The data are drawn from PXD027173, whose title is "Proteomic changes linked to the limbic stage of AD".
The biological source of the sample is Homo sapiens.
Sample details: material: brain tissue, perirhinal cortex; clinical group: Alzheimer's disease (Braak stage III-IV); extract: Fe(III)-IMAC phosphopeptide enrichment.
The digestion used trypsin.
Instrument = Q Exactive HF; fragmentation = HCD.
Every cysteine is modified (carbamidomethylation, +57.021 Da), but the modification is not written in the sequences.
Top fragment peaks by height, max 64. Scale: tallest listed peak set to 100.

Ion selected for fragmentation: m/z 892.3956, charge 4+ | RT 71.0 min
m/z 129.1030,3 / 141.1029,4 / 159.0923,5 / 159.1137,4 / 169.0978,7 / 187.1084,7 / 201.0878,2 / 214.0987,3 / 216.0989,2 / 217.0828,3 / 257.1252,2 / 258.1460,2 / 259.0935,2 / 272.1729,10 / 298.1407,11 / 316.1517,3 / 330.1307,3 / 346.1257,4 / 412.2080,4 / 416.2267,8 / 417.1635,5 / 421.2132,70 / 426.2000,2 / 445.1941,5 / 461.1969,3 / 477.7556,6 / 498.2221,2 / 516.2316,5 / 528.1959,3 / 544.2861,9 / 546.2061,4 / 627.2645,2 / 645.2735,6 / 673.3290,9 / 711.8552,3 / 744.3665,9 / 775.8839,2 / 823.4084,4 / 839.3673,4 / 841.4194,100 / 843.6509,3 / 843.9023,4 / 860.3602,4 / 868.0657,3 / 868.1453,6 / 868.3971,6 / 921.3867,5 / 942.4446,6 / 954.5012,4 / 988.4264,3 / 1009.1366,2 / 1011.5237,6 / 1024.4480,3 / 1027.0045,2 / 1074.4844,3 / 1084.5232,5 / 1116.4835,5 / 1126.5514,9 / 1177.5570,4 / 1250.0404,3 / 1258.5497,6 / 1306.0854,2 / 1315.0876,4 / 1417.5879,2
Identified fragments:
| m/z | ion |
|---|---|
| 272.1729 | y2 +PR |
| 416.2267 | y4 +GS |
| 544.2861 | y5 +Q |
| 673.3290 | y6 +E |
| 744.3665 | y7 +A |
| 841.4194 | y8 +P |
| 421.2132 | y8^2 |
| 954.5012 | y9 +L |
| 477.7556 | y9^2 |
| 1011.5237 | y10 +G |
| 187.1084 | b2 +VS |
| 316.1517 | b3 +E |
| 445.1941 | b4 +E |
| 516.2316 | b5 +A |
| 645.2735 | b6 +E |
| 860.3602 | b8 +SQ |
| 988.4264 | b9 +Q |
| 1116.4835 | b10 +Q |
| 1417.5879 | b12 +WD |
| 1024.4480 | b18^2 |
| 823.4084 | y8-H2O |
| 412.2080 | y8-H2O^2 |
| 169.0978 | b2-H2O |
| 298.1407 | b3-H2O |
| 498.2221 | b5-H2O |
| 627.2645 | b6-H2O |
| 159.1137 | a2 |
| 201.0878 | int EA |
| 216.0989 | int SQ |
| 217.0828 | int SE |
| 257.1252 | int QQ |
| 259.0935 | int EE |
| 330.1307 | int EEA |
| 346.1257 | int SEE |
| 417.1635 | int SEEA |
| 426.2000 | int PAEQ |
| 159.0923 | imm W |
Suggested sequence: VSEEAESQQQWDTSKGEQVS[Phospho]QNGLPAEQGSPR
Confidence: 70%
Not ruled out: VSEEAESQQQWDTS[Phospho]KGEQVSQNGLPAEQGSPR (confidence 10%); another sequence or form (confidence 20%)
Same sequence; the site is what is uncertain.
Species: Homo sapiens; Observed mass: 3565.553 Da